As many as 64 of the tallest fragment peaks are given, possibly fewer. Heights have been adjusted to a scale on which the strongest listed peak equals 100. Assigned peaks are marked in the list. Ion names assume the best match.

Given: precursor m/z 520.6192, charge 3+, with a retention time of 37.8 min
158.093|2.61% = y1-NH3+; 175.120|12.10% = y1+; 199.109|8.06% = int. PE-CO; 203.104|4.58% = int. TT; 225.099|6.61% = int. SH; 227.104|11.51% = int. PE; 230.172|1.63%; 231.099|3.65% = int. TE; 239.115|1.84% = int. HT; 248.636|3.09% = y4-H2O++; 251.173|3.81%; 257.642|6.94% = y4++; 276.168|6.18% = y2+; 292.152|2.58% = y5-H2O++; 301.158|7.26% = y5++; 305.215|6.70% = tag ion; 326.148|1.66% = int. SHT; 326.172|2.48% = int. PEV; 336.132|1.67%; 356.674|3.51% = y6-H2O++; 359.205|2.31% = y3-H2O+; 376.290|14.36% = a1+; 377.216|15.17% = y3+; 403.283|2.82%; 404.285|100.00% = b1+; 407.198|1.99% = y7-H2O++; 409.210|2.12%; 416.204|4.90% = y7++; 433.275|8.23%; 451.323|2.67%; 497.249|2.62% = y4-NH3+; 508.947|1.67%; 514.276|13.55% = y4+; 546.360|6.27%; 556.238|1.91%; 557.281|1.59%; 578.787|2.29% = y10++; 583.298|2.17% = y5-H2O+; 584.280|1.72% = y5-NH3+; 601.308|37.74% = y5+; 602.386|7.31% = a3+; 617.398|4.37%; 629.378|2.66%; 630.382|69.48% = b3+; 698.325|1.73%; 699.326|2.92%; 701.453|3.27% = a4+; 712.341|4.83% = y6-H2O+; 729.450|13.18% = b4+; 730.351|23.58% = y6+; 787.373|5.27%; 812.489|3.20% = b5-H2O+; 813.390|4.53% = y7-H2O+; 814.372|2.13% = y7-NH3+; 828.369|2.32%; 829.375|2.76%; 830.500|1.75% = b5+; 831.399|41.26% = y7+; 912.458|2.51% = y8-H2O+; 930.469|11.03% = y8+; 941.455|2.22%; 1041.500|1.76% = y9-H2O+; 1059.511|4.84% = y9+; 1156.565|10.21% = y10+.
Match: [TMTpro]-VPEVTESHTTR
Probability: 0.99
Mods: a TMTpro tag on the N-terminus; Calculated mass: 1558.8276 Da; Precursor mass error: +5.2 ppm; Bond coverage: 10 of 10; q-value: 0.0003; Residues the ladder does not order: none

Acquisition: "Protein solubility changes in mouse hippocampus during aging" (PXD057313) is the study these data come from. Source organism: Mus musculus. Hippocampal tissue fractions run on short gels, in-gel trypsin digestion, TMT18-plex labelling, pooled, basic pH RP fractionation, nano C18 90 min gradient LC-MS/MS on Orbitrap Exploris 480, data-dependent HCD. The peptides come from proteins digested with trypsin. Spectra were acquired by HCD fragmentation; the instrument was Orbitrap Exploris 480.